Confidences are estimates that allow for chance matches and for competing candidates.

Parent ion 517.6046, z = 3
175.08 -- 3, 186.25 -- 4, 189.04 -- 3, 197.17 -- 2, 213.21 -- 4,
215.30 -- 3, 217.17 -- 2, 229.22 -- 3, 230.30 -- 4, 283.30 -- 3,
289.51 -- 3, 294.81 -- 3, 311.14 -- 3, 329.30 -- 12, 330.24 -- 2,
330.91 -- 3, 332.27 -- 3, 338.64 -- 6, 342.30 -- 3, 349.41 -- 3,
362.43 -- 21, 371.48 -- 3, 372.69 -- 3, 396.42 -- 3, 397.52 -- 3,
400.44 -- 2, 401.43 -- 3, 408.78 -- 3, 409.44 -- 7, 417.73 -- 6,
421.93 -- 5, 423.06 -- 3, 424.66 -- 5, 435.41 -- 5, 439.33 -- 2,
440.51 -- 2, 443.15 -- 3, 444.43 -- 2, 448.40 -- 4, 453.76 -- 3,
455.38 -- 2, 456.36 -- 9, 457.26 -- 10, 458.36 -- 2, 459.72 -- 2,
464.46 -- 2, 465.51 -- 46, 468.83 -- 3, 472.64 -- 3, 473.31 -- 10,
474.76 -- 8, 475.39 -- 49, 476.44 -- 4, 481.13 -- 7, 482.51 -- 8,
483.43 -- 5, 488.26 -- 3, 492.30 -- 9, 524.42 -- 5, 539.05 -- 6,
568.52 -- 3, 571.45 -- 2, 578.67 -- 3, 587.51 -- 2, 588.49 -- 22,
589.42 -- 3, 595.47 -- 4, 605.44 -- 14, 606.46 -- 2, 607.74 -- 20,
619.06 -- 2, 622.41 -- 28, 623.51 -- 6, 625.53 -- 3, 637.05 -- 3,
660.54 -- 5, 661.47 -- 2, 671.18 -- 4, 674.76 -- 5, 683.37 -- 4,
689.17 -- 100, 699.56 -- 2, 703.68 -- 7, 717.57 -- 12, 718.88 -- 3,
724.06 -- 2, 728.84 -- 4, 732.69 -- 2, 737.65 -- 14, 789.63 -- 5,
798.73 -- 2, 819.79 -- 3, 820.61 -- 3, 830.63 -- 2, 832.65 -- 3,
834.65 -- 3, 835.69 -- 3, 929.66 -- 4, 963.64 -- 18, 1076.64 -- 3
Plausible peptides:
1. SSYK[Carbamidomethyl]VPDEILSQK (low, 55%)
2. [Carbamidomethyl]-SSYKVPDEILSQK (very low, 15%)
Same sequence; the site is what is uncertain.
Precursor neutral mass: 1549.792 Da
Fragment assignments, taking the likeliest candidate: 362.43 y3; 456.36 y8-H2O^2; 465.51 y8^2; 473.31 b8-H2O^2; 475.39 y4; 476.44 y4 iso1; 588.49 y5; 589.42 y5 iso1; 605.44 b5-NH3; 606.46 b5-NH3 iso1; 607.74 y10^2; 622.41 b5; 623.51 b5 iso1; 689.17 y11^2; 717.57 y6; 832.65 y7; 929.66 y8; 963.64 b8; 1076.64 b9

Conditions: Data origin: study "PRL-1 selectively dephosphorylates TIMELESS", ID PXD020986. The sample derives from Drosophila melanogaster. Conditions of this sample: strain: S2; material: cells, immunoprecipitated gel band. Digestion enzyme: trypsin. Mass spectrometer LTQ Orbitrap Elite, fragmentation CID. Low-resolution MS/MS; allow 0.5 m/z on fragment masses.